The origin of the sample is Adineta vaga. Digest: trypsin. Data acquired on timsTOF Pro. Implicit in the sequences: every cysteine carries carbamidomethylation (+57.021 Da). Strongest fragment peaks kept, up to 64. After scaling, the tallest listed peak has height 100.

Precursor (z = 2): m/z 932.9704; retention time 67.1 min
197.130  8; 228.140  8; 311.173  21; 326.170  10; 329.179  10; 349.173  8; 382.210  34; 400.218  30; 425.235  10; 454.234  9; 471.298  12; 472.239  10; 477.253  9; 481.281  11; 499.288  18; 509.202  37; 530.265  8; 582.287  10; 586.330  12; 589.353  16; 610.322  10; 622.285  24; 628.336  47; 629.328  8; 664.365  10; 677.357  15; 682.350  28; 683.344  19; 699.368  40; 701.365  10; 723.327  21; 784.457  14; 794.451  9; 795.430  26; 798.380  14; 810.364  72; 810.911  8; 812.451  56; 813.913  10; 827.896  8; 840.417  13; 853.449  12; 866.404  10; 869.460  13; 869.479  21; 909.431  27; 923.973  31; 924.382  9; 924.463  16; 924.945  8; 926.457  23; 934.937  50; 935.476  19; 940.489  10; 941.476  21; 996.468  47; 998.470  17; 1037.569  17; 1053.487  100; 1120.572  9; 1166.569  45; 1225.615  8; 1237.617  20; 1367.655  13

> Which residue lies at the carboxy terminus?
Lysine, symbol K.

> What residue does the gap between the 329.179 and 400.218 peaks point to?
Observed 71.039, residue mass 71.037, matched to alanine (A).

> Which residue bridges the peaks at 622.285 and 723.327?
The distance between the peaks is 101.042, which fits the residue mass of threonine (T), 101.048.

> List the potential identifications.
1. NLTAVEALGSVSTICSDK, 0.99

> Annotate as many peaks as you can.
y3 349.173
y4 509.202
y5 622.285
y6 723.327
y7 810.364
y8 909.431
y9 996.468
y10 1053.487
y11 1166.569
y12 1237.617
b3 329.179
b4 400.218
b5 499.288
b6 628.336
b7 699.368
b8 812.451
b9 869.479
b3-H2O 311.173
b4-H2O 382.210
b5-H2O 481.281
b6-H2O 610.322
b8-H2O 794.451
b8-NH3 795.430
b11-H2O 1037.569
a8 784.457
parent-H2O^2 923.973
parent-NH3^2 924.463

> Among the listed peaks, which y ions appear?
y3, y4, y5, y6, y7, y8, y9, y10, y11 and y12.

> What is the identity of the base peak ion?
The identity of the m/z 1053.487 peak is y10: the last 10 residues (GSVSTICSDK), charge 1+.

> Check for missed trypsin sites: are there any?
Zero.